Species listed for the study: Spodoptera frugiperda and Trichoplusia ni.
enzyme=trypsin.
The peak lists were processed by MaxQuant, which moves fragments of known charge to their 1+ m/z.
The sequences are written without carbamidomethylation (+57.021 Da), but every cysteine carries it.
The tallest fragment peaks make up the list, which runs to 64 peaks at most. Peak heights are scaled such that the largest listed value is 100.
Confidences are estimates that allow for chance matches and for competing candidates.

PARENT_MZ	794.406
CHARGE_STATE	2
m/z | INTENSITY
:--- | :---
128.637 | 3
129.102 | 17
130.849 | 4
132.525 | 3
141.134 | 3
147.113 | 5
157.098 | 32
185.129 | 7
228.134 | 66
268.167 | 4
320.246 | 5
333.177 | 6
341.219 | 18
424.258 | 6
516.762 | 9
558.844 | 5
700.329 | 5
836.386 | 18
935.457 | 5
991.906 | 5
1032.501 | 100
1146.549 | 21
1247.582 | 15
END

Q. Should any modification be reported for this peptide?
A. Yes. Reportable: carbamylation on the N-terminus.

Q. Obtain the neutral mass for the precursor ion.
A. 1586.797 Da = 2 × (m/z − 1.00728).

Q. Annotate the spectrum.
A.
147.113  y1
333.177  y3
836.386  y7
935.457  y8
1032.501  y9
516.762  y9^2
1146.549  y10
1247.582  y11
157.098  b1
228.134  b2
341.219  b3
424.258  b4-H2O
129.102  a1
185.129  int(AL)

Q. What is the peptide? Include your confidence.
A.
1. [+43.0058]-IALTNPVCTEIGEK (0.85)

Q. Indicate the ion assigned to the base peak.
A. m/z: 1032.501 | Ion: y9 | Description: the last 9 residues (PVCTEIGEK), charge 1+

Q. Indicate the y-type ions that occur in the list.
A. y1, y3, y7, y8, y9, y10 and y11.